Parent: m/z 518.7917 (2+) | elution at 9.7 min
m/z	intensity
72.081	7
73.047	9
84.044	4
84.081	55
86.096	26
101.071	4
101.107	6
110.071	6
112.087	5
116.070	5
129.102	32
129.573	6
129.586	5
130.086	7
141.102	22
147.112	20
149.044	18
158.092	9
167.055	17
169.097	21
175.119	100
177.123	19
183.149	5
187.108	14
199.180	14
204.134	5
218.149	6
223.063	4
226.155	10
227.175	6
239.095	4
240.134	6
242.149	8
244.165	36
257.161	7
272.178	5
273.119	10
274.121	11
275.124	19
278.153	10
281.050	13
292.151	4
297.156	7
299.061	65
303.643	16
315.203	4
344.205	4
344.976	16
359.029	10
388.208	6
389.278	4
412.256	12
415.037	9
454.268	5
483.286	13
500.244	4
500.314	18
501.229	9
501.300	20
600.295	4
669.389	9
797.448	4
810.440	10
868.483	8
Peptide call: APAQK(cm)APAPK [moderate, 75%] or another sequence or form [very low, 25%]
Peak annotations: 84.044 -> imm(Q-NH3) | 84.081 -> imm(K-NH3) | 101.071 -> imm(Q) | 101.107 -> imm(K) | 129.102 -> y1-H2O | 130.086 -> y1-NH3 | 141.102 -> a2 | 147.112 -> y1 | 169.097 -> b2 | 226.155 -> y2-H2O | 240.134 -> b3 | 242.149 -> y5(2+) | 244.165 -> y2 | 297.156 -> internal PAQ | 315.203 -> y3 | 388.208 -> b8-H2O(2+) | 412.256 -> y4 | 483.286 -> y5 | 669.389 -> y6 | 797.448 -> y7 | 868.483 -> y8

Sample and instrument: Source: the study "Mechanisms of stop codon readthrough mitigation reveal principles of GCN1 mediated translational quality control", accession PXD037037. The study's record names Caenorhabditis elegans and Homo sapiens. Protease used: trypsin. Acquisition: HCD on Q Exactive HF.